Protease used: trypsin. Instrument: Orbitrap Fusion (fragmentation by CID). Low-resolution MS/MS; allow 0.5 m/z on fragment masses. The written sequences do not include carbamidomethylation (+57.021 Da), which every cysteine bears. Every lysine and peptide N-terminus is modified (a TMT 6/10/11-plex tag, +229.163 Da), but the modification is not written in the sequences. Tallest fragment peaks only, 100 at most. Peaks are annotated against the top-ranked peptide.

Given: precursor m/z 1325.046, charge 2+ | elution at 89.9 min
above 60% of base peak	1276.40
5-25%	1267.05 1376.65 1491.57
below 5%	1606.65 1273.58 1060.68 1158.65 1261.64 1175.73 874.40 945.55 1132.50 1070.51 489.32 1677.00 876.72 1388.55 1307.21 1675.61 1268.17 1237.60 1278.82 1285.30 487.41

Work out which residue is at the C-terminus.
That is lysine (K).

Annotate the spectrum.
489.32 → y2
1158.65 → y7
1273.58 → y8
874.40 → b6
1132.50 → b8
1261.64 → b9
1376.65 → b10
1491.57 → b11
1606.65 → b12
945.55 → y6-H3PO4
1060.68 → y7-H3PO4
1175.73 → y8-H3PO4
1675.61 → b13-H3PO4
1276.40 → p-H3PO4²⁺

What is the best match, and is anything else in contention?
#1 GAEEEEEEEDDDS[Phospho]EEEIK: 99%